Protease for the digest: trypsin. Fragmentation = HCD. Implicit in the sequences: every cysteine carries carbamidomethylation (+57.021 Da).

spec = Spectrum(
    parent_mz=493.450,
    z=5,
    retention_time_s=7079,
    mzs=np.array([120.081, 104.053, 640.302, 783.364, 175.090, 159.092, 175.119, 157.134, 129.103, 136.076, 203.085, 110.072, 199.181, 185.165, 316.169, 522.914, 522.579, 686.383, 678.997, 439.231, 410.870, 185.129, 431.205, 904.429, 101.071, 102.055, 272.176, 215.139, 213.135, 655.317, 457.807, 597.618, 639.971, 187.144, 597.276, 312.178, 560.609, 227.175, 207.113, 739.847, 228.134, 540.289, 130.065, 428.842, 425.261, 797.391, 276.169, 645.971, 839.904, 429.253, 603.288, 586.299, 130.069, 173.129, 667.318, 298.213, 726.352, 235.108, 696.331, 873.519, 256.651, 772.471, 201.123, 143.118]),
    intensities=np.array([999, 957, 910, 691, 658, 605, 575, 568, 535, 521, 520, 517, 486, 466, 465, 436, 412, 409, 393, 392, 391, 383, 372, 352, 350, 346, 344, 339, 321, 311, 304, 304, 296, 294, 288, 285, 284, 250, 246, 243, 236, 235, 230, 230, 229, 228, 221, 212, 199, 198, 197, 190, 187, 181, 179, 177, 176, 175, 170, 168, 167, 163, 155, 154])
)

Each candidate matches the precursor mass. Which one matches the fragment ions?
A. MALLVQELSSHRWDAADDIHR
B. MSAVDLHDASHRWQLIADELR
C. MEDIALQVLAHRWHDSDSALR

Result: A, MALLVQELSSHRWDAADDIHR. The b and y ion matches total 20 for A, 1 for B and 1 for C.

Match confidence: secure
Labelled peaks: 175.119 -> y1; 312.178 -> y2; 425.261 -> y3; 213.135 -> y3 2+; 540.289 -> y4; 655.317 -> y5; 726.352 -> y6; 797.391 -> y7; 696.331 -> y11 2+; 739.847 -> y12 2+; 783.364 -> y13 2+; 522.579 -> y13 3+; 839.904 -> y14 2+; 904.429 -> y15 2+; 603.288 -> y15 3+; 645.971 -> y16 3+; 678.997 -> y17 3+; 203.085 -> b2; 316.169 -> b3; 429.253 -> b4; 175.090 -> a2; 157.134 -> int(AL-CO); 173.129 -> int(LS-CO); 185.129 -> int(AL); 199.181 -> int(LL-CO); 201.123 -> int(LS); 227.175 -> int(LL); 228.134 -> int(VQ); 298.213 -> int(ALL); 101.071 -> imm(Q); 102.055 -> imm(E); 104.053 -> imm(M); 110.072 -> imm(H); 159.092 -> imm(W); 522.914 -> y13 3+ isotope